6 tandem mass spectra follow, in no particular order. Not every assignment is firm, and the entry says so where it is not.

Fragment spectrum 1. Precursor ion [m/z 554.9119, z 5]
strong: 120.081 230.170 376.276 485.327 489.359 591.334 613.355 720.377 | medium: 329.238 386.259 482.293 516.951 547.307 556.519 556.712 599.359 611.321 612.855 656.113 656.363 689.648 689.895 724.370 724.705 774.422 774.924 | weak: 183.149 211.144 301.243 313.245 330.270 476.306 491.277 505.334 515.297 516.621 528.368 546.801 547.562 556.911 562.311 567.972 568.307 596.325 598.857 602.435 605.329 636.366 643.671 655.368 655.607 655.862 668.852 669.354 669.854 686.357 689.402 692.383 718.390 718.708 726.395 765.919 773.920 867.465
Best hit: (+229.16)-VFDEFK(+229.16)PLVEEPQNLIK(+229.16) with a calcium ion in place of two protons (+37.947 Da); the site is not settled
Probability: 0.90
Other contenders: n/a
Identified fragments:
y1 376.276
y2 489.359
y9^2+ 668.852
y11^2+ 773.920
b1 329.238
b2 476.306
b3 591.334
b4 720.377
b6^2+ 612.855
a1 301.243
a4 692.383
immonium F 120.081
cleaved tag 230.170
b6^2+ isotope 613.355
y9^2+ isotope 669.354
y9^2+ 2nd isotope 669.854

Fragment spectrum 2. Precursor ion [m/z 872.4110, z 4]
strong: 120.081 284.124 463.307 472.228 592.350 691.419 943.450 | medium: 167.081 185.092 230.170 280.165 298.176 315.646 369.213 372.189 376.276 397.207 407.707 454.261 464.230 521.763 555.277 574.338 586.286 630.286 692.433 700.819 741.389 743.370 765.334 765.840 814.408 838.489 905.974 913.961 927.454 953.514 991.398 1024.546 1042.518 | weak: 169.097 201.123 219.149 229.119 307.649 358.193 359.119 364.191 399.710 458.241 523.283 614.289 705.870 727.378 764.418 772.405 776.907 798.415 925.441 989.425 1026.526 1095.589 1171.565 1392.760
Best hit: (+229.16)-SH(+15.99)C(+57.02)IAEVENDEMPADLPSLAADFVESK(+229.16) and a potassium ion in place of a proton (+37.956 Da), position not fixed by the fragments
Probability: 0.90
Other contenders: n/a
Identified fragments:
y1 376.276
y2 463.307
y3 592.350
y4 691.419
y5 838.489
y6 953.514
y7 1024.546
y8 1095.589
y11 1392.760
y15^2+ 913.961
b3 630.286
b3^2+ 315.646
b4 743.370
b4^2+ 372.189
b5 814.408
b5^2+ 407.707
b6 943.450
b6^2+ 472.228
b7 1042.518
b7^2+ 521.763
b8 1171.565
b8^2+ 586.286
b10^2+ 700.819
b11^2+ 765.334
b15^2+ 991.398
y3-18 574.338
b6-18 925.441
internal PS-18 167.081
internal PA 169.097
internal PS 185.092
internal SL 201.123
internal EV 229.119
internal LPS-18 280.165
internal LPS 298.176
internal END 359.119
internal PSLA 369.213
internal PSLAAD 555.277
immonium F 120.081
cleaved tag 230.170
b11^2+ isotope 765.840

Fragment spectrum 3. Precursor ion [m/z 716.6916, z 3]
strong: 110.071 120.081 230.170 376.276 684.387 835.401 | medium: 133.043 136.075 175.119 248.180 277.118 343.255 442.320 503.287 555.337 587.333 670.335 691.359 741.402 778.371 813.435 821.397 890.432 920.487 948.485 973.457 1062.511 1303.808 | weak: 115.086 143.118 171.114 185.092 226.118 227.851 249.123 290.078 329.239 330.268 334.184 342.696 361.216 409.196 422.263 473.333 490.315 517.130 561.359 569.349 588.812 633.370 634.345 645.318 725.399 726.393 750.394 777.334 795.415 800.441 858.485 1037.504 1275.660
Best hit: (+229.16)-LC(+57.02)MGSGLNLC(+57.02)EPN(-17.03)NK(+229.16)
Probability: 0.70
Other contenders: (+229.16)-LC(+57.02)MGSGLNLC(+57.02)EPNN(-17.03)K(+229.16), 0.05
Identified fragments, assuming the first:
y1 376.276
y2 490.315
y3 587.333
y4 684.387
y4^2+ 342.696
y5 813.435
y6 973.457
b1 343.255
b2 503.287
b4 691.359
b5 778.371
b6 835.401
b7 948.485
b8 1062.511
y4-17^2+ 334.184
y5-18 795.415
a7 920.487
immonium C(cam) 133.043
cleaved tag 230.170

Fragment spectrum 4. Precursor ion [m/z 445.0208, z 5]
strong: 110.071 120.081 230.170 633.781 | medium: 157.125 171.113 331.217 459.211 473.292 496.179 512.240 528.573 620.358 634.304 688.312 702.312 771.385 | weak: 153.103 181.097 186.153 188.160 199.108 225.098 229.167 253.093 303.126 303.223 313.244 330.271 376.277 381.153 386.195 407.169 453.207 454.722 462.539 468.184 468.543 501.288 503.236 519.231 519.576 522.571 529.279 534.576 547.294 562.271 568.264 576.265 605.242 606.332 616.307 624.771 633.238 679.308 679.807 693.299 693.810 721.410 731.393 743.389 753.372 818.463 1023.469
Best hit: (+229.16)-TDTSHHDQDHPTFN(-17.03)K(+229.16)
Probability: 0.75
Other contenders: n/a
Identified fragments:
y1 376.277
y2 473.292
y3 620.358
y4 721.410
y5 818.463
b1 331.217
b3 547.294
b5 771.385
b5^2+ 386.195
b6^2+ 454.722
b7 1023.469
b7^2+ 512.240
b8^2+ 576.265
b9^2+ 633.781
b10^2+ 702.312
b10^3+ 468.543
b12^3+ 534.576
b3-18 529.279
b4-18 616.307
b5-18 753.372
b7-18^2+ 503.236
b9-18^2+ 624.771
b10-18^2+ 693.299
a1 303.223
a5 743.389
internal PT-28 171.113
internal PT-18 181.097
internal PT 199.108
internal SH 225.098
internal HD 253.093
internal HDQ 381.153
internal HDQD 496.179
immonium H 110.071
immonium F 120.081
cleaved tag 230.170

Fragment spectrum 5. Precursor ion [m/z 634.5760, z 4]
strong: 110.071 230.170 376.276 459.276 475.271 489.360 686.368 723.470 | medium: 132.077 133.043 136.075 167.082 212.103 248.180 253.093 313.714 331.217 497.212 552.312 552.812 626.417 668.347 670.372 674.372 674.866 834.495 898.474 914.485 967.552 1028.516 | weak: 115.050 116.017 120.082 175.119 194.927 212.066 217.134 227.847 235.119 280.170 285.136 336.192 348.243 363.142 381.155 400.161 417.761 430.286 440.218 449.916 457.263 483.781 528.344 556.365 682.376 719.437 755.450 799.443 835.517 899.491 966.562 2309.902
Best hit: (+229.16)-TQP(+15.99)NLDNC(+57.02)PFHDQPHLK(+229.16)
Probability: 0.60
Other contenders: n/a
Identified fragments:
y1 376.276
y2 489.360
y3 626.417
y3^2+ 313.714
y4 723.470
y6 966.562
y6^2+ 483.781
y7^2+ 552.312
y9^2+ 674.372
y9^3+ 449.916
b1 331.217
b2 459.276
b4 686.368
b5 799.443
b6 914.485
b7 1028.516
y5-17 834.495
y6-17^2+ 475.271
internal PH 235.119
internal HD 253.093
internal FH 285.136
internal FHD 400.161
internal PFHD 497.212
immonium H 110.071
immonium F 120.082
immonium C(cam) 133.043
cleaved tag 230.170
y7^2+ isotope 552.812

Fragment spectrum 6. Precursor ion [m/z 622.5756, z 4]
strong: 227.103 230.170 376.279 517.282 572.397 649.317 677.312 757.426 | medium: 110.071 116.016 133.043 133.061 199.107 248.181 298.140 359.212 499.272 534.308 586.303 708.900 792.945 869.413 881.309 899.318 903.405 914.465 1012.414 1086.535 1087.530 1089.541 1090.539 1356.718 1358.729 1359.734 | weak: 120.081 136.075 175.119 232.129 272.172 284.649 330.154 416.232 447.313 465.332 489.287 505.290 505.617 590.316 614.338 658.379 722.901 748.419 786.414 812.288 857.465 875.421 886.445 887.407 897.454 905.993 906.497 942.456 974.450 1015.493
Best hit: (+229.16)-EGTC(+57.02)PEAPTDE(-18.01)C(+57.02)K(+229.16)PVK(+229.16)
Probability: 0.40
Other contenders: (+229.16)-EGTC(+57.02)PEAPTD(-18.01)EC(+57.02)K(+229.16)PVK(+229.16), 0.40; (+229.16)-EGTC(+57.02)PEAPT(-18.01)DEC(+57.02)K(+229.16)PVK(+229.16), 0.05
Identified fragments, assuming the first:
y1 376.279
y3 572.397
y4^2+ 465.332
y7^2+ 658.379
y8^2+ 708.900
y9^2+ 757.426
y9^3+ 505.290
y10^2+ 792.945
y11^2+ 857.465
y12^2+ 905.993
b1 359.212
b2 416.232
b3 517.282
b4 677.312
b6 903.405
b7 974.450
y9-18^2+ 748.419
b3-18 499.272
a3 489.287
a4 649.317
internal PT 199.107
internal PE 227.103
internal PEA 298.140
internal PTDE(-18.01)C(+57.02)K(+229.16) 942.456
immonium C(cam) 133.043
cleaved tag 230.170
y12^2+ isotope 906.497

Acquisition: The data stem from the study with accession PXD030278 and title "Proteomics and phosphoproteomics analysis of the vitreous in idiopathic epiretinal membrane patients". The analysed material came from Homo sapiens. Conditions of this sample: material: vitreous humor. The proteins were cleaved with trypsin. Mass spectrometer: Orbitrap Exploris 480. Fragmentation method: HCD.